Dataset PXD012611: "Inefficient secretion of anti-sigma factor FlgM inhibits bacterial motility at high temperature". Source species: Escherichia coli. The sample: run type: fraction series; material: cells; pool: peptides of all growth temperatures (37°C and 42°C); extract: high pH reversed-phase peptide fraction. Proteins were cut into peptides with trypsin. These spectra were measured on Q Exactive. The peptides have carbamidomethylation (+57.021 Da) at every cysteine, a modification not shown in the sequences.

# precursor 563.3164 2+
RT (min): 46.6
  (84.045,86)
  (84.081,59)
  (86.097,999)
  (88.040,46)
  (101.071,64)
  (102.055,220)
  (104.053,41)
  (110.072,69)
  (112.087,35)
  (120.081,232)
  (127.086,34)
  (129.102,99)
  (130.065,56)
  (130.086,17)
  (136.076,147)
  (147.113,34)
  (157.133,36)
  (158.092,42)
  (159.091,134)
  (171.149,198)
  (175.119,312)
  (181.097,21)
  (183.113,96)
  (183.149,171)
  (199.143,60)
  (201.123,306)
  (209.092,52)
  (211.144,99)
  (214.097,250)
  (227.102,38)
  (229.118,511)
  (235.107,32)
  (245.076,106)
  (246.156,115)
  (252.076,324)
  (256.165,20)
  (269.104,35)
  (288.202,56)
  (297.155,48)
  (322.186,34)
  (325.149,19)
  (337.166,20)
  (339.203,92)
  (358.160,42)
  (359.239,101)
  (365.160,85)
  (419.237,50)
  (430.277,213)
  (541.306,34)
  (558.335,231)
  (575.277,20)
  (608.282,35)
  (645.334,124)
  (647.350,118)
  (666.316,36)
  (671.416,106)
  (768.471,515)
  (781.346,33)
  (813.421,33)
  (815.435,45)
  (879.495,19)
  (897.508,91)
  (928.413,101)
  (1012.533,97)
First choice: LDEPLQAALR (99%)
PTMs: none
Precursor mass error: -0.6 ppm
Matched intensity: 62%
Backbone bonds with an ion: 9 of 9
Source protein: Molybdenum import ATP-binding protein ModC (modC, Q8X4V7)
Protein's organism: Escherichia coli
Residues the ladder does not order: none
Annotation: imm(E-H2O) = 84.045 | imm(L/I) = 86.097 | imm(D) = 88.040 | imm(Q) = 101.071 | imm(E) = 102.055 | imm(R-NH3) = 112.087 | y1-NH3 = 158.092 | y1 = 175.119 | int PL-CO = 183.149 | a2 = 201.123 | int EP-H2O = 209.092 | int PL = 211.144 | int EP = 227.102 | b2 = 229.118 | int DE = 245.076 | int AAL = 256.165 | y2 = 288.202 | int PLQ = 339.203 | b3 = 358.160 | y3 = 359.239 | y4 = 430.277 | y5-NH3 = 541.306 | y5 = 558.335 | y6 = 671.416 | y7 = 768.471 | y8-H2O = 879.495 | y8 = 897.508 | y9 = 1012.533